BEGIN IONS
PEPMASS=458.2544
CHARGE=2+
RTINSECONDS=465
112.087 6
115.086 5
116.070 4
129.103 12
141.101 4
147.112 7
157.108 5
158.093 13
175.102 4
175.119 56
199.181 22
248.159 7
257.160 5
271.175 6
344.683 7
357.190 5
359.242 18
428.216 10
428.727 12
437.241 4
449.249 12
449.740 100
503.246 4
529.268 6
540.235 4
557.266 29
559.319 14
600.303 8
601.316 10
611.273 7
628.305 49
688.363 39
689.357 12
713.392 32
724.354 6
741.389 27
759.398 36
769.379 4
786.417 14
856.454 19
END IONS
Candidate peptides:
1) RAEAEAIR, almost certain
Calculated monoisotopic mass: 914.4934 Da
Mass error: +0.9 ppm
Share of listed intensity explained: 72%
Cleavages seen: 6 of 7
Source protein: Band 7 protein (Amuc_0578, B2UPD8)
Taxon: Akkermansia muciniphila
Residues whose order the peaks leave open: A4-E5
Fragment ions:
ion	m/z
immonium R-NH3	112.087
y_1-H2O	157.108
y_1-NH3	158.093
y_1	175.119
y_2-NH3	271.175
y_6 2+	344.683
b_3	357.190
y_3	359.242
prec-H2O 2+	449.249
prec-NH3 2+	449.740
b_5-NH3	540.235
b_5	557.266
y_5	559.319
b_6-NH3	611.273
b_6	628.305
y_6	688.363
a_7	713.392
b_7	741.389
y_7	759.398

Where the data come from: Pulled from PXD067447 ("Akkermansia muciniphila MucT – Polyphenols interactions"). Species sampled: Akkermansia muciniphila ATCC BAA-835. The sample: strain: MucT (ATCC BAA-835); material: cells; medium: basal medium; treatment: vehicle control; time: 21 h. Proteins were cut into peptides with trypsin. Fragment spectra were generated by HCD and measured on Orbitrap Exploris 480.